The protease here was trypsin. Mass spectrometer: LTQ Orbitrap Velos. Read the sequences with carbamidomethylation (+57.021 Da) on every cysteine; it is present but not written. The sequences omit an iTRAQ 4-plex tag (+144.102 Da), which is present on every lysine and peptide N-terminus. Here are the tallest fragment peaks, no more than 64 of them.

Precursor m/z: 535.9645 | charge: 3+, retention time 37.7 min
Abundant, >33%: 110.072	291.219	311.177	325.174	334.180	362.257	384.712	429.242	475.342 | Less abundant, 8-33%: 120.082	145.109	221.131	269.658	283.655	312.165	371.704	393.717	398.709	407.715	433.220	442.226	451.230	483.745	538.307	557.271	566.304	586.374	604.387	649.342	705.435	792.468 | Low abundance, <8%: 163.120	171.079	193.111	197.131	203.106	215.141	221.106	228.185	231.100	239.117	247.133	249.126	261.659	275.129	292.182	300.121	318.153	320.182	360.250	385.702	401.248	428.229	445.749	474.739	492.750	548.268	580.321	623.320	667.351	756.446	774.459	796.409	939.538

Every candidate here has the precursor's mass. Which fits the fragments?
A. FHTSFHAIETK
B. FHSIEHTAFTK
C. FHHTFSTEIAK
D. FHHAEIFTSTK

Option C, FHHTFSTEIAK. The b and y ion matches total 5 for A, 3 for B, 15 for C and 6 for D.

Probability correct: 99%
Labelled peaks: 291.22 y1, 362.26 y2, 475.34 y3, 604.39 y4, 705.44 y5, 792.47 y6, 939.54 y7, 292.18 b1, 429.24 b2, 566.30 b3, 283.66 b3^2, 667.35 b4, 334.18 b4^2, 407.72 b5^2, 451.23 b6^2, 586.37 y4-18, 774.46 y6-18, 580.32 y9-18^2, 649.34 b4-18, 325.17 b4-18^2, 796.41 b5-18, 398.71 b5-18^2, 442.23 b6-18^2, 492.75 b7-18^2, 557.27 b8-18^2, 401.25 a2, 538.31 a3, 203.11 internal-TE-28, 221.11 internal-HT-18, 221.13 internal-TF-28, 231.10 internal-TE, 239.12 internal-HT, 247.13 internal-HH-28, 249.13 internal-TF, 275.13 internal-HH, 110.07 immonium H, 120.08 immonium F, 145.11 intact tag